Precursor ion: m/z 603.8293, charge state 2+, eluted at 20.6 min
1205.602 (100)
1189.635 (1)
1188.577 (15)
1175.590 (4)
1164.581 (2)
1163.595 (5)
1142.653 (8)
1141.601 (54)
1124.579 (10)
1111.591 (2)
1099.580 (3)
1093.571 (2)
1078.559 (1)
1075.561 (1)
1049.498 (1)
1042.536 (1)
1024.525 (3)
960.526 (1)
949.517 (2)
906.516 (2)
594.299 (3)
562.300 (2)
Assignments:
m/z 949.517: y7
m/z 1078.559: y8 +E
m/z 1075.561: b8
Peptide: KEERKM[Oxidation]EKI, likely; alternatively KEKEEM[Oxidation]RKI, long shot
Another sequence also explains some of the peaks.
Precursor neutral mass: 1205.644 Da

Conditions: Material from Homo sapiens was analysed. Recorded for this sample: strain: ECN90 beta-cell line; material: pancreatic beta cells; treatment: interferon-alpha; fraction: even HPLC fractions pool. The peptides were measured without protease digestion. Analysis was carried out on Q Exactive HF.